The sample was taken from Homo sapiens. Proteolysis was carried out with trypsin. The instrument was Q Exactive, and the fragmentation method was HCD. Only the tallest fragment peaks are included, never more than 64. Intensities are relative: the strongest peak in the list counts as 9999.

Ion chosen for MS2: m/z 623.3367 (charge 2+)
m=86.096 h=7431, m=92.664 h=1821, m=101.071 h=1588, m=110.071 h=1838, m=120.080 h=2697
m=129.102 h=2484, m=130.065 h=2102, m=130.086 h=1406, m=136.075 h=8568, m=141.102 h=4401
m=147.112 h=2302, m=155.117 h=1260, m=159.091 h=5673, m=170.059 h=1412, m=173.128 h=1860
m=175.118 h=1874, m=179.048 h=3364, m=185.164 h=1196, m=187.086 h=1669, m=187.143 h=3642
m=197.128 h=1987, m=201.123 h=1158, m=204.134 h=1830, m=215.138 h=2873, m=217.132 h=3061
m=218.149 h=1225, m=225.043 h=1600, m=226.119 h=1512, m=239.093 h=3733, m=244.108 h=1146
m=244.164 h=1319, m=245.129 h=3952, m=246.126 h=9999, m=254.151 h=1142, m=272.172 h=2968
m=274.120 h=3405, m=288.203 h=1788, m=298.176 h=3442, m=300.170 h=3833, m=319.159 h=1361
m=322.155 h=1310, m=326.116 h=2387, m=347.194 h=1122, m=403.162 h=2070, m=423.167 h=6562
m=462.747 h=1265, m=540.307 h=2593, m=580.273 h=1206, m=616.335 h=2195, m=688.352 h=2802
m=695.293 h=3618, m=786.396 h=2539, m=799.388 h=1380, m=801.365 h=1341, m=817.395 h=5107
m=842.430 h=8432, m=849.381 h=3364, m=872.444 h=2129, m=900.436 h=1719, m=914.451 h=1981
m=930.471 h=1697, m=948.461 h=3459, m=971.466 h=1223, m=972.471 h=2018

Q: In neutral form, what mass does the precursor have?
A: Using (m/z − 1.00728) × 2, the mass is 1244.659 Da.

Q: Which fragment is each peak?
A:
imm(L/I): 86.096
y1-H2O: 129.102
y1-NH3: 130.086
y1: 147.112
a2: 187.143
b2-H2O: 197.128
y2-NH3: 201.123
b2: 215.138
y2: 218.149
b3-H2O: 298.176
y3: 347.194
b5-H2O: 540.307
y7: 688.352
b8: 786.396
y8-H2O: 799.388
y8: 817.395
y9: 930.471

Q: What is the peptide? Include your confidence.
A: {"LTTLEGGNLEAK": "99%"}